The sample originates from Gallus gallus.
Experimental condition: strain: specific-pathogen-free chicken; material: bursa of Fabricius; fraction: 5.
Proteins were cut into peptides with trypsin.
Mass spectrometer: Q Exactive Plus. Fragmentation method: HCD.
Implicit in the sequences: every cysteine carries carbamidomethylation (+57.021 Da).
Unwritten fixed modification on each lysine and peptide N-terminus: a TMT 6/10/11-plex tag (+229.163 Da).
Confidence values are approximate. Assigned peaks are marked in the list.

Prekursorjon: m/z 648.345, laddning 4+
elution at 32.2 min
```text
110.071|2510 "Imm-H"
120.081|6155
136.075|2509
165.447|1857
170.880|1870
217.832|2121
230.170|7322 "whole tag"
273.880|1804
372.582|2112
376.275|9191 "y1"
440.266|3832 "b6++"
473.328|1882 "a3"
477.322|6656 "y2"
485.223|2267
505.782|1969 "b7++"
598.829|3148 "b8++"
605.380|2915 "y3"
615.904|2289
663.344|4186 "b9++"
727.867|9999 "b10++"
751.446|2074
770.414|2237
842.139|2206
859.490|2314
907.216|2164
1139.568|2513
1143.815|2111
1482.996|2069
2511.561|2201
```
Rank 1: LTGLHQMWEELESTTQTK - 90%
Modified residues: only the fixed ones | Elemental formula: C108[13C]8H186N26[15N]2O36S | Calculated mass: 2589.3514 Da | Explained intensity: 56% | Protein: Spectrin beta chain (SPTBN1, A0A1D5PJY1) | Location: 1355-1372 | Precursor neutral mass: 2589.351 Da | Order not shown by the fragments: L1-Q6, L11-T15